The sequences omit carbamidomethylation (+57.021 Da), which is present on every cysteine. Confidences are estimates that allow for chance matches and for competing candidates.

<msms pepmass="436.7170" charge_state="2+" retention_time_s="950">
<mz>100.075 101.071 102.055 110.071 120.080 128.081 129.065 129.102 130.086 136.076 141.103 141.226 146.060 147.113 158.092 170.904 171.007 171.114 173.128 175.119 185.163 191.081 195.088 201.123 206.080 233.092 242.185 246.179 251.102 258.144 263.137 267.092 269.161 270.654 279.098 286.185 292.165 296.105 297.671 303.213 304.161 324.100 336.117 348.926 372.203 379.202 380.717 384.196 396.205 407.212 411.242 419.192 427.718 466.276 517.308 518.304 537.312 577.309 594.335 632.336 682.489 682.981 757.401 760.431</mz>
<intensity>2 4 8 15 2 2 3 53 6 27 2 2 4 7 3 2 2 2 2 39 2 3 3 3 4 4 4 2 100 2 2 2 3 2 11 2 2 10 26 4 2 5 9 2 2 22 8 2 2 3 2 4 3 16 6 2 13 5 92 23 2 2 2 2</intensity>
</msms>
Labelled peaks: internal-GA-CO 101.071; internal-GA 129.065; immonium Y 136.076; y1-NH3 158.092; y1 175.119; a2 251.102; y4 2+ 269.161; b2 279.098; y2-NH3 286.185; internal-YK 292.165; y5 2+ 297.671; y2 303.213; b3 336.117; y6 2+ 379.202; y3 466.276; y4 537.312; y5-NH3 577.309; y5 594.335; y6 757.401
Best match: DYGAYKR
Assignment confidence: 0.99
Modified residues: none
Theoretical neutral mass: 871.4188 Da
Precursor mass error: +0.7 ppm
Explained intensity: 63%
Bond coverage: 6 of 6
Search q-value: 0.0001
Species: Marchantia polymorpha
Order not fixed by the main ion series: none

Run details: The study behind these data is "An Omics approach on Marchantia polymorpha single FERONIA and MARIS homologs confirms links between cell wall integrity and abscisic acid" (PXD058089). The sample under study is from Marchantia polymorpha. Sample details: run type: fraction series; material: thallus with rhizoids; pooled conditions: Tak-1, Tak-2, Mpfer-1, Mpmri-1; extract: strong cation exchange fractionation; fraction: SCX fraction 8. Enzymatic digestion was performed using trypsin. The fragmentation method was HCD, and the measurements were made on Q Exactive Plus.